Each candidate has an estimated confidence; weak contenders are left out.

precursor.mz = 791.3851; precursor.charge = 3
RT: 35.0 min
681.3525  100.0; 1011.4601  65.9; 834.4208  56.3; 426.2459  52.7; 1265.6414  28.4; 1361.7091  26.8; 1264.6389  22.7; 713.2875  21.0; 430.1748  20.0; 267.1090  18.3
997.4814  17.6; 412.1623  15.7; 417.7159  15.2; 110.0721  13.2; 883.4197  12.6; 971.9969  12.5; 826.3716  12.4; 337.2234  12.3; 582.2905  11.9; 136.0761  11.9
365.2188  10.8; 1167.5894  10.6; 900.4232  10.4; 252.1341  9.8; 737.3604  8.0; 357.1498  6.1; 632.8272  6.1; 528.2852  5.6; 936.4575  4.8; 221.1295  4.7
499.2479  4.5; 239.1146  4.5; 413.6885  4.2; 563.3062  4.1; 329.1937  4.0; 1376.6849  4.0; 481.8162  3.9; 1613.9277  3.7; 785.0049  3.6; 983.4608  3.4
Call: HEYPGELGQPPGLYPSSHPPGR (prob. 99%)
Formula: C107H154N30O32
Calculated mass: 2371.1345 Da
Mass error: -0.5 ppm
Bond coverage: 13 of 21
Source protein: Voltage-dependent L-type calcium channel subunit beta-1 (CACNB1, Q02641)
Taxon: Homo sapiens
Observed mass: 2371.133 Da
Order taken from the database: H1-E2, P4-E6, G8-Q9, G12-L13, P20-R22
Annotated peaks: 329.1937 = y3, 426.2459 = y4, 563.3062 = y5, 737.3604 = y7, 834.4208 = y8, 417.7159 = y8++, 997.4814 = y9, 499.2479 = y9++, 1167.5894 = y11, 1264.6389 = y12, 632.8272 = y12++, 1361.7091 = y13, 681.3525 = y13++, 971.9969 = y19++, 267.1090 = b2, 430.1748 = b3, 713.2875 = b6, 357.1498 = b6++, 826.3716 = b7, 413.6885 = b7++, 1011.4601 = b9, 412.1623 = b3-H2O, 239.1146 = a2, 983.4608 = a9, 252.1341 = internal-PPG, 365.2188 = internal-PPGL, 528.2852 = internal-PPGLY, 582.2905 = internal-PGELGQ, 110.0721 = imm. H, 136.0761 = imm. Y, 1265.6414 = y12 iso1

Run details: Source organism: Homo sapiens. Fragmentation by HCD.